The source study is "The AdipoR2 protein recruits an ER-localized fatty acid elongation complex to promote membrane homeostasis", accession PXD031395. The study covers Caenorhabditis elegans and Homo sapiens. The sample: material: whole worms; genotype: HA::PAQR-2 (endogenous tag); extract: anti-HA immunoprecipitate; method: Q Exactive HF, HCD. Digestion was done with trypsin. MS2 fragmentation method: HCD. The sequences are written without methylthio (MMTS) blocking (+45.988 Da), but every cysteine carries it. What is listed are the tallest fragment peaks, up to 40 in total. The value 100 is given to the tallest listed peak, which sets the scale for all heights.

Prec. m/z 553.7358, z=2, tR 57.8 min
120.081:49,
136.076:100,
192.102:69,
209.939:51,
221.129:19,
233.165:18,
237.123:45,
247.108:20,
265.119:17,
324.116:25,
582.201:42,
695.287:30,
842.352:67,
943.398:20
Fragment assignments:
324.116  y2 +CR
582.201  y4 +EE
695.287  y5 +I
842.352  y6 +F
943.398  y7 +T
265.119  b2 +YT
247.108  b2-H2O
237.123  a2
120.081  immonium F
136.076  immonium Y
Top candidate: YTFIEECR (confidence 0.99)
PTMs: only the fixed ones | Molecular formula: C48H71N11O15S2 | Calculated mass: 1105.4573 Da | Mass error: -0.2 ppm | Share of listed intensity explained: 73% | Protein: T-complex protein 1 subunit zeta (cct-6, P46550) | Protein positions: 364-371 | Species: Caenorhabditis elegans | Neutral mass: 1105.457 Da